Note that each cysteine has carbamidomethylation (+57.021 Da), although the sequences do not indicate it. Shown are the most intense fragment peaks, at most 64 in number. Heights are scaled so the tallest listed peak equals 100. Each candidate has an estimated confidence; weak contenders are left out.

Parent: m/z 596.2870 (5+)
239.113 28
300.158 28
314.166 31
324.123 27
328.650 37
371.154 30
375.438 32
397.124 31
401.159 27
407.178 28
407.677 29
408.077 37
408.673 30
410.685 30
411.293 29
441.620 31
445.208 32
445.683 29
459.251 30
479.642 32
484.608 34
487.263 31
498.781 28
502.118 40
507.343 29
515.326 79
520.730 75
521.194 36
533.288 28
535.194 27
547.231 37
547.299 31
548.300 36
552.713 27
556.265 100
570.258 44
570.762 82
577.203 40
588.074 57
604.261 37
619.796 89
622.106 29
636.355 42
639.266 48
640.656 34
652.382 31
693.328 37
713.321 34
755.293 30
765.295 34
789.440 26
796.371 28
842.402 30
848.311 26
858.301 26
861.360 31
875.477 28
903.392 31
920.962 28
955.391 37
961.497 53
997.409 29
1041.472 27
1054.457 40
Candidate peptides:
1. HQHGSHGALDVVIVEHEGDGNHHLVQR [0.60]
Measured neutral mass: 2976.399 Da
Matched peaks: 619.796 b12++; 515.326 y4; 520.730 b10++; 570.258 b11++; 547.231 b5; 652.382 y5; 371.154 b7++; 789.440 y6

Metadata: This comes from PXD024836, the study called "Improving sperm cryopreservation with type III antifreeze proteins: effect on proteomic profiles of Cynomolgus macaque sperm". The study asks how antifreeze protein III (AFP III) protects cynomolgus macaque sperm during cryopreservation. Sperm proteomes of three groups were compared: fresh sperm, sperm frozen-thawed without AFP III, and sperm frozen-thawed with 0.1 µg/ml AFP III. Sample conditions: organism: Macaca fascicularis; material: sperm. enzyme=trypsin. Mass spectrometer used: timsTOF Pro.